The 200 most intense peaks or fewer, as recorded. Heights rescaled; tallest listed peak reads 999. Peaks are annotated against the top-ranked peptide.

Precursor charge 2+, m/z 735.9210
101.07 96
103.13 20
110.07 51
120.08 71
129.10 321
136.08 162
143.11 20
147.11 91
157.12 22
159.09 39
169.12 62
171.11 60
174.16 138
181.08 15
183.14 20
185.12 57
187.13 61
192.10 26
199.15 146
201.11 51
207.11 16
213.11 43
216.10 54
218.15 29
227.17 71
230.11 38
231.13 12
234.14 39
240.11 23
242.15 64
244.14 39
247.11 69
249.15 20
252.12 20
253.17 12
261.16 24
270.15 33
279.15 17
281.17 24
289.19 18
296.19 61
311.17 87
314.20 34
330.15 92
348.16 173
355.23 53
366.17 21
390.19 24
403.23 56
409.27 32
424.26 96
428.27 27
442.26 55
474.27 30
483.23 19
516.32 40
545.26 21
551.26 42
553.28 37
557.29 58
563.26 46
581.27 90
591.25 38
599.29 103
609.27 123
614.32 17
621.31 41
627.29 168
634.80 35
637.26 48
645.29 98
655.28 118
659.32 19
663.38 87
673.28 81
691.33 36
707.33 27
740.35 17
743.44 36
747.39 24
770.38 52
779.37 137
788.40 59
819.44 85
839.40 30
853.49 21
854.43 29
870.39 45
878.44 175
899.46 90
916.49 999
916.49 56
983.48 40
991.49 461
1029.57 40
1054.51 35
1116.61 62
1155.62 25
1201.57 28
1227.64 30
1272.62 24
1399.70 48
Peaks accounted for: 101.07 immonium Q, 120.08 immonium F, 129.10 y1-H2O, 261.16 y2, 424.26 b4-H2O, 442.26 b4, 474.27 y4, 614.32 y11-NH3(2+), 819.44 y7, 899.46 y8-NH3, 916.49 y8, 1029.57 y9, 1116.61 y10, 1227.64 y11-NH3
Likeliest peptide: LLQSLPPTFNVNK
Conf.: strong, 95%
Calculated mass: 1469.8242 Da
Mass error: +2.2 ppm
Matched intensity: 28%
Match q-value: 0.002
Precursor neutral mass: 1469.827 Da
Residues the ladder does not order: L1-Q3, P7-F9, N10-V11, N12-K13

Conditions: The peptides result from digestion with trypsin.